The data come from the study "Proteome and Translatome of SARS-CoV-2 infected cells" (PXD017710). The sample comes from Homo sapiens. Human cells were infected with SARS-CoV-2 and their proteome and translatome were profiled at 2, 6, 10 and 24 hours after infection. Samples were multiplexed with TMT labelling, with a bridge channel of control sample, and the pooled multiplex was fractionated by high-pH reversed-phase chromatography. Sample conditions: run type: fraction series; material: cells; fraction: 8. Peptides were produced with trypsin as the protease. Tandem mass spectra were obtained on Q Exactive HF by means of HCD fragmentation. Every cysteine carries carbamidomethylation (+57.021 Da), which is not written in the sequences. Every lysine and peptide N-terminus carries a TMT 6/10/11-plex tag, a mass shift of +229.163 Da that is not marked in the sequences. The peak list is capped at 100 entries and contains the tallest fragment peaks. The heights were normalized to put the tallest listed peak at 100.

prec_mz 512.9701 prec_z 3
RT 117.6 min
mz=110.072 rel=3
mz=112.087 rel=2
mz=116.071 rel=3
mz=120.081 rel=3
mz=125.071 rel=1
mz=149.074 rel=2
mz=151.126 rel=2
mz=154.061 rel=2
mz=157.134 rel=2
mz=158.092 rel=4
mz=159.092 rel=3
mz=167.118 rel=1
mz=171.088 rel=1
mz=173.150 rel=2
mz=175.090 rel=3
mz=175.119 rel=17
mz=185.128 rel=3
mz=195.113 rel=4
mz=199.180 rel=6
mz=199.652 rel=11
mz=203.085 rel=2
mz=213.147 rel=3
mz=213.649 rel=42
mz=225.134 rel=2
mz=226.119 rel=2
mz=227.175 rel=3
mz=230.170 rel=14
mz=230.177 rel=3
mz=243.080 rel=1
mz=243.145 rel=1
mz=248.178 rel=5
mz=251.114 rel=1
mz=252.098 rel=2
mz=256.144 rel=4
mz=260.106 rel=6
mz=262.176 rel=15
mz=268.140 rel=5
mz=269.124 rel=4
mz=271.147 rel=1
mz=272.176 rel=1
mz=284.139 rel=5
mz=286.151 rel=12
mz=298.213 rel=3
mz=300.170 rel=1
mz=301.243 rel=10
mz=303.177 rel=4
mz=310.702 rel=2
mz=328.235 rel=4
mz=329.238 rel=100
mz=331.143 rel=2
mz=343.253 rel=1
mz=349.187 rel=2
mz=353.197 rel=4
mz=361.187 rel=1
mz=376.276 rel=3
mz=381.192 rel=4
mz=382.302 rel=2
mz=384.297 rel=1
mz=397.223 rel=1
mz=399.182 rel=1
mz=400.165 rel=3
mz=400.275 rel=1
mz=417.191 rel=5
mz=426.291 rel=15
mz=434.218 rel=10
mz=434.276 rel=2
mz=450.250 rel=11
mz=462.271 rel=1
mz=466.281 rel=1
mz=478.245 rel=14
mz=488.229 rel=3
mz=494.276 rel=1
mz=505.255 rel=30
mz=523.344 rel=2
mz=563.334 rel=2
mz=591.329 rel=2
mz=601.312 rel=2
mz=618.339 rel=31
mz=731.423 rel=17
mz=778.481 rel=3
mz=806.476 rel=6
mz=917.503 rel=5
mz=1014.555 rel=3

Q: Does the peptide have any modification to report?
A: None to report.

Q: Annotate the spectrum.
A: 175.119 (y(1)+) | 303.177 (y(2)+) | 434.218 (y(3)+) | 505.255 (y(4)+) | 618.339 (y(5)+) | 731.423 (y(6)+) | 917.503 (y(7)+) | 1014.555 (y(8)+) | 329.238 (b(1)+) | 426.291 (b(2)+) | 523.344 (b(3)+) | 806.476 (b(5)+) | 158.092 (y(1)-NH3+) | 286.151 (y(2)-NH3+) | 417.191 (y(3)-NH3+) | 488.229 (y(4)-NH3+) | 601.312 (y(5)-NH3+) | 301.243 (a(1)+) | 778.481 (a(5)+) | 157.134 (internal IA-CO) | 167.118 (internal PP-CO) | 175.090 (internal AM-CO) | 185.128 (internal IA) | 195.113 (internal PP) | 199.180 (internal LI-CO) | 203.085 (internal AM) | 227.175 (internal LI) | 256.144 (internal PW-CO) | 260.106 (internal MQ) | 272.176 (internal WL-CO) | 284.139 (internal PW) | 298.213 (internal LIA) | 300.170 (internal WL) | 331.143 (internal AMQ) | 381.192 (internal PPW) | 397.223 (internal PWL) | 478.245 (internal PPPW) | 494.276 (internal PPWL) | 591.329 (internal PPPWL) | 112.087 (Imm-R-NH3) | 159.092 (Imm-W) | 230.170 (whole tag)

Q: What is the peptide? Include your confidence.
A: VPPPWLIAMQR
Assignment confidence: 99%

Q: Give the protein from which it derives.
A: Splicing factor 3B subunit 2 (SF3B2, Q13435), residues 628 to 638.

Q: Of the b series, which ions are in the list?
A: b1, b2, b3 and b5.